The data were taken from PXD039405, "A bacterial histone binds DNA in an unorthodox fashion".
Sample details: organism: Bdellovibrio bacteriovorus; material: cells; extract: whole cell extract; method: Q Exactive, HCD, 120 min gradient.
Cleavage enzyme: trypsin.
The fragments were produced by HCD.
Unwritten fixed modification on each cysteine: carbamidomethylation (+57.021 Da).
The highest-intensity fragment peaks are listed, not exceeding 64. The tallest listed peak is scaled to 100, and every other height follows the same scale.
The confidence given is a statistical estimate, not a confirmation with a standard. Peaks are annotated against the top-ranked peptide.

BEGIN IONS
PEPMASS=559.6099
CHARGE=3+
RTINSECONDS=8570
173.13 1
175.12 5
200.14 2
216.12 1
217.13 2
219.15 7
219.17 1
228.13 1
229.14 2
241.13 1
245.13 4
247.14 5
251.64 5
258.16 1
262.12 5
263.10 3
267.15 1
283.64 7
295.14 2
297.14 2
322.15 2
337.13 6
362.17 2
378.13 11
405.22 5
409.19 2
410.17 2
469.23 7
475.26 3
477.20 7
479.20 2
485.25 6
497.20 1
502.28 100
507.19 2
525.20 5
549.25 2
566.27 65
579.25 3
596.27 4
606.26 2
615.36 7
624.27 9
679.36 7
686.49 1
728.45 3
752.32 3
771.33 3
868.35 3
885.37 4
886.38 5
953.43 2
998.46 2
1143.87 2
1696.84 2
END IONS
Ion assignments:
  175.12 y1
  322.15 y2
  469.23 y3
  566.27 y4
  283.64 y4++
  679.36 y5
  247.14 b2
  362.17 b3
  477.20 b4
  624.27 b5
  771.33 b6
  885.37 b7
  998.46 b8
  258.16 y2-CH4SO
  405.22 y3-CH4SO
  502.28 y4-CH4SO
  549.25 y4-NH3
  251.64 y4-CH4SO++
  615.36 y5-CH4SO
  728.45 y6-CH4SO
  606.26 b5-H2O
  868.35 b7-NH3
  219.15 a2
  596.27 a5
  378.13 internal-FDD
  409.19 internal-FFN
  525.20 internal-FDDF
Assignment: VFDDFFNLLPFM[Oxidation]R (0.99)
Monoisotopic mass: 1675.8069 Da | Precursor error: +0.6 ppm | Bond coverage: 11 of 12 | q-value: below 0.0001 | Source protein: Uncharacterized protein (B9G79_07050, A0A1Z3N7B5) | Protein positions: 610-622 | Order taken from the database: V1-F2